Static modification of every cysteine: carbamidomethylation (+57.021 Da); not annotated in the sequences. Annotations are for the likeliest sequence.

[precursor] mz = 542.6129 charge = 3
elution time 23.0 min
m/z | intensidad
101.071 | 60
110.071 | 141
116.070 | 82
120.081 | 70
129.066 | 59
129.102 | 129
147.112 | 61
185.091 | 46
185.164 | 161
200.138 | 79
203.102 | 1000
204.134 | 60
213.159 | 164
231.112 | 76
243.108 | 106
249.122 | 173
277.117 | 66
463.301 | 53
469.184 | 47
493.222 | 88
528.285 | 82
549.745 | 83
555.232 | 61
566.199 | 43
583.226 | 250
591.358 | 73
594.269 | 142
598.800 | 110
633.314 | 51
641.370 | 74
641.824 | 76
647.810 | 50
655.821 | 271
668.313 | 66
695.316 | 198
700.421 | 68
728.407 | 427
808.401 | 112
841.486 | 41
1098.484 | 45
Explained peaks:
imm Q: 101.071
imm H: 110.071
y(2)-18: 185.091
a(2): 185.164
y(2): 203.102
b(2): 213.159
b(4): 463.301
int(PPCN): 469.184
int(PPCNN): 583.226
b(5): 591.358
b(10)(2+): 598.800
b(11)(2+): 655.821
Assignment: VILHQHPPCNNIPS - 99%
PTMs: only the fixed ones; Mass error: +1.5 ppm; Share of listed intensity explained: 47%; Cleavages seen: 6 of 13; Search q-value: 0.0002; From protein: Failed axon connections homolog (LOC116292858, A0A6P8HM51); Order not fixed by the main ion series: V1-I2, L3-H4, H6-N10, P13-S14

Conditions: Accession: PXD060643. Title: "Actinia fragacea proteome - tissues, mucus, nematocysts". Species sampled: Actinia fragacea. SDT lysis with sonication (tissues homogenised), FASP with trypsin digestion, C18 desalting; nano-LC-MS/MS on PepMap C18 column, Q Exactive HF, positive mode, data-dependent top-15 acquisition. Digestion protease: trypsin. Instrument = Q Exactive HF.